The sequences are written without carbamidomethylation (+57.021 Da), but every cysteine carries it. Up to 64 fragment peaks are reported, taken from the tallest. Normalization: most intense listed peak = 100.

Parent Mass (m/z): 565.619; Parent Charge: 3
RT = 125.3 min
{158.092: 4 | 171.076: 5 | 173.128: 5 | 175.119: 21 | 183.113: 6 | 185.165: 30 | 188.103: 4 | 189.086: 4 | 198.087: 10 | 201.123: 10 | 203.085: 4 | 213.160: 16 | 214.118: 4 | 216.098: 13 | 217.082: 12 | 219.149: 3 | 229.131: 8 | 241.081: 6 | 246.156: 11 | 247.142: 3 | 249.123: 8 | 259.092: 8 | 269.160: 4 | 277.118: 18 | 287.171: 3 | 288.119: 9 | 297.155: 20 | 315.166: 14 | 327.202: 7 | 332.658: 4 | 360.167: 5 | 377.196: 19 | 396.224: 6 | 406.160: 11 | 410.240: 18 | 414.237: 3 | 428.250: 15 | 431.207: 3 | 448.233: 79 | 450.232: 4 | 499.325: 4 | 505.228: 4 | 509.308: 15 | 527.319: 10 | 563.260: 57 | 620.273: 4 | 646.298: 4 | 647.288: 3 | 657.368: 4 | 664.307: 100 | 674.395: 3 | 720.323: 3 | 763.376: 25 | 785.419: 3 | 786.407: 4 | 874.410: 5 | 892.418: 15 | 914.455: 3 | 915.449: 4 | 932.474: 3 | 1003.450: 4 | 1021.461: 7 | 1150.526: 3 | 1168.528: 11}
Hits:
1) IVNTVFEEVTDAMAR - 99%
Modified residues: none | Chemical formula: C73H119N19O25S | Monoisotopic mass: 1693.8345 Da | Cleavages seen: 13 of 14 | Taxon: Ruegeria pomeroyi | Precursor neutral mass: 1693.835 Da
Matched peaks:
{158.092: 4 y(1)-17 | 171.076: 5 none | 173.128: 5 internal-TV-28 | 175.119: 21 y(1) | 183.113: 6 internal-TV-18 | 185.165: 30 a(2) | 188.103: 4 internal-NT-28 | 189.086: 4 internal-TD-28 | 198.087: 10 internal-NT-18 | 201.123: 10 internal-TV | 203.085: 4 internal-AM | 213.160: 16 b(2) | 214.118: 4 internal-VN | 216.098: 13 internal-NT | 217.082: 12 internal-TD | 219.149: 3 internal-VF-28 | 229.131: 8 y(2)-17 | 241.081: 6 internal-EE-18 | 246.156: 11 y(2) | 247.142: 3 internal-VF | 249.123: 8 internal-FE-28 | 259.092: 8 internal-EE | 269.160: 4 none | 277.118: 18 internal-FE | 287.171: 3 none | 288.119: 9 internal-TDA | 297.155: 20 internal-VNT-18 | 315.166: 14 internal-VNT | 327.202: 7 b(3) | 332.658: 4 y(6)(2+) | 360.167: 5 y(3)-17 | 377.196: 19 y(3) | 396.224: 6 none | 406.160: 11 internal-FEE | 410.240: 18 b(4)-18 | 414.237: 3 internal-VNTV | 428.250: 15 b(4) | 431.207: 3 y(4)-17 | 448.233: 79 y(4) | 450.232: 4 none | 499.325: 4 a(5) | 505.228: 4 internal-VFEE | 509.308: 15 b(5)-18 | 527.319: 10 b(5) | 563.260: 57 y(5) | 620.273: 4 none | 646.298: 4 y(6)-18 | 647.288: 3 none | 657.368: 4 none | 664.307: 100 y(6) | 674.395: 3 none | 720.323: 3 none | 763.376: 25 y(7) | 785.419: 3 b(7)-18 | 786.407: 4 b(7)-17 | 874.410: 5 y(8)-18 | 892.418: 15 y(8) | 914.455: 3 b(8)-18 | 915.449: 4 b(8)-17 | 932.474: 3 b(8) | 1003.450: 4 y(9)-18 | 1021.461: 7 y(9) | 1150.526: 3 y(10)-18 | 1168.528: 11 y(10)}

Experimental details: Organisms in this study: Alteromonas macleodii and Ruegeria pomeroyi DSS-3. Two copiotrophic marine bacteria, Ruegeria pomeroyi DSS-3 and Alteromonas macleodii MIT1002, were grown in batch culture on glucose, acetate, or both at equal carbon equivalents. Growth, uptake, respiration and gene and protein expression were followed through the growth cycle to understand determinants of bacterial growth and carbon use efficiency. Proteomes of biological triplicates were measured by label-free LC-MS/MS. Sample details: strain: DSS-3; material: cells; medium: acetate. Digestion enzyme: trypsin. Recorded on Orbitrap Fusion.